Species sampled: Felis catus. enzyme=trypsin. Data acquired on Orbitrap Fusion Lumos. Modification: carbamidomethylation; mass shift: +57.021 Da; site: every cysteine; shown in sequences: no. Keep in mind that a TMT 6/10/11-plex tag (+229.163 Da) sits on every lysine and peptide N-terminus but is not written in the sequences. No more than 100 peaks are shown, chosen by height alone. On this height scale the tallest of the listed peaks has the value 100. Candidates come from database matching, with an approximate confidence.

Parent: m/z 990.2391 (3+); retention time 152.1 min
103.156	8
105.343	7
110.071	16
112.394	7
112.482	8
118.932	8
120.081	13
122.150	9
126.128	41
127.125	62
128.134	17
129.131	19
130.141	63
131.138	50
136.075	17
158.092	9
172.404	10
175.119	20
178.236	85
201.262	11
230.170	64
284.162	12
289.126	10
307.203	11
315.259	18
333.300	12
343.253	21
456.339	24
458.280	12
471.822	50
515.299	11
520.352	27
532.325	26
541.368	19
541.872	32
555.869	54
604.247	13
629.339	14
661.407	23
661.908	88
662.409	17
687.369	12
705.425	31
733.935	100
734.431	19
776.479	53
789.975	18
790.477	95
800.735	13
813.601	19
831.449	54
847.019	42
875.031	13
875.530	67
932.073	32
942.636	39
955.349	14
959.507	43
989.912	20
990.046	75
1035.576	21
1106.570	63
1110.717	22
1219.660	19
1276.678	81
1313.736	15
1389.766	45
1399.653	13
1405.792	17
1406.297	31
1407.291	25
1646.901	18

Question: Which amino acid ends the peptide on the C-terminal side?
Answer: Arginine, written R.

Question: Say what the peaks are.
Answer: 175.119: y1 +R; 532.325: y4 +PLF; 831.449: y7 +GQN; 959.507: y8 +Q; 1106.570: y9 +F; 1219.660: y10 +L; 1276.678: y11 +G; 1389.766: y12 +L; 1646.901: y15 +SGL; 1313.736: y22(2+); 343.253: b1 +I; 456.339: b2 +I; 813.601: b3 +K; 942.636: b4 +E; 471.822: b4(2+); 520.352: b5(2+) +P; 555.869: b6(2+) +A; 661.908: b8(2+) +PD; 705.425: b9(2+) +S; 733.935: b10(2+) +G; 790.477: b11(2+) +L; 847.019: b12(2+) +L; 875.530: b13(2+) +G; 932.073: b14(2+) +L; 158.092: y1-NH3; 515.299: y4-NH3; 629.339: y5-NH3; 315.259: a1; 120.081: imm. F; 230.170: whole tag; 126.128: reporter ion; 127.125: reporter ion; 128.134: reporter ion; 129.131: reporter ion; 130.141: reporter ion; 131.138: reporter ion; 662.409: b8(2+) M+1; 734.431: b10(2+) M+1

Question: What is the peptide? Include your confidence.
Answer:
#1 IIKEPAPDSGLLGLFQGQNPLFR 0.99

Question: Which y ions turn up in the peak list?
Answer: y1, y4, y7, y8, y9, y10, y11, y12, y15 and y22.

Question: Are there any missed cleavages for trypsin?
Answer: 1; cleavage was missed after K3.

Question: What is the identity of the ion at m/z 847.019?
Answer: mz=847.019; ion=b12(2+); description=the first 12 residues (IIKEPAPDSGLL), charge 2+

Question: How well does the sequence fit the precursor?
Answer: Using the theoretical m/z of 990.2390, one obtains an error of +0.1 ppm.